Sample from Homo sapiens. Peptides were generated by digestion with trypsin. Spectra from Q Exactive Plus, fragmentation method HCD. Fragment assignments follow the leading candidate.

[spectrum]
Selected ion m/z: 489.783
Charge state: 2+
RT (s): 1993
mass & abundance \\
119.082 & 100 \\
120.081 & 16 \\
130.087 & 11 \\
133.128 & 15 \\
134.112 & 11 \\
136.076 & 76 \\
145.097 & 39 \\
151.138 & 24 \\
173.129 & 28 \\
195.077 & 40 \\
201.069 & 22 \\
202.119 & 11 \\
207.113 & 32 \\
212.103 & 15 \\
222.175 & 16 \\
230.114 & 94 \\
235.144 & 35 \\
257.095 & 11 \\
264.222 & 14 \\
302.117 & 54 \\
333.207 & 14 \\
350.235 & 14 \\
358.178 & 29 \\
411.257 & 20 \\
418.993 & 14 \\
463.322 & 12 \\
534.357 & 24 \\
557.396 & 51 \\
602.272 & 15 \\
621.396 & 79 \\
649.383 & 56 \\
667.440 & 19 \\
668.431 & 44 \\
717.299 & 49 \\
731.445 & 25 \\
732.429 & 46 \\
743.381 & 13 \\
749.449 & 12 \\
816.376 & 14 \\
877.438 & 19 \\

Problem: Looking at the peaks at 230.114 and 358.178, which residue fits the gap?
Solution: The match is glutamine (Q): gap 128.064, residue mass 128.059.

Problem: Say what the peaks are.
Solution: 151.138 [y1], 264.222 [y2], 411.257 [y3], 621.396 [y5], 749.449 [y6], 230.114 [b2], 358.178 [b3], 133.128 [y1-H2O], 134.112 [y1-NH3], 557.396 [y5-CH4SO], 732.429 [y6-NH3], 212.103 [b2-H2O], 202.119 [a2]

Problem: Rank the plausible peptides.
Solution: TQQPLM[Oxidation]LK[Label:2H(4)]
Probability correct: 99%